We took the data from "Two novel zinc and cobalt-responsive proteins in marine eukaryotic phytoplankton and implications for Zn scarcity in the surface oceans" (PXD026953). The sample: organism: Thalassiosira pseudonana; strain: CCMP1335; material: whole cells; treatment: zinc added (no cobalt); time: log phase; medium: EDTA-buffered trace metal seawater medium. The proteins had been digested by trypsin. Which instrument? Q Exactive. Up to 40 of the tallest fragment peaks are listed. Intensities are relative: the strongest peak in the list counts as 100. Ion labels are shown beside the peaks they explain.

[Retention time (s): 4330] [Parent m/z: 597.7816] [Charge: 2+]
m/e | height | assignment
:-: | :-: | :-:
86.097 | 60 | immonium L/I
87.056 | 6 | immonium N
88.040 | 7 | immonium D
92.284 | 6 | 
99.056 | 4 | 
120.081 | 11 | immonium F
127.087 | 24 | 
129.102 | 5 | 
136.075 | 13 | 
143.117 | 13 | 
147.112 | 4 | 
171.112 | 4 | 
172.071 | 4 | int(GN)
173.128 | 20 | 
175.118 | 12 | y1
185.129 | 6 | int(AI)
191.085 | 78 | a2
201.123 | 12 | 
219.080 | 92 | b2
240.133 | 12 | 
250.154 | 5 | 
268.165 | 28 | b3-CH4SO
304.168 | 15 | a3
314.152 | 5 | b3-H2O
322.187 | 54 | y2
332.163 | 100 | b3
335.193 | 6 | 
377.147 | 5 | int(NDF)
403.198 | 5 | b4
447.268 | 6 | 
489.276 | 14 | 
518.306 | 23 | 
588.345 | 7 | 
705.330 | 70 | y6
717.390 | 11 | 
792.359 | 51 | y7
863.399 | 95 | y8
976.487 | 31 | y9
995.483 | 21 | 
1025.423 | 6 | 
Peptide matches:
* M[Oxidation]AIASPGNDFR 99%
Molecular formula: C50H79N15O17S
Calculated mass: 1193.5499 Da
Error: -1.1 ppm
Bond coverage: 6 of 10
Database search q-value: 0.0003
Precursor neutral mass: 1193.549 Da
Order not shown by the fragments: M1-A2, P6-D9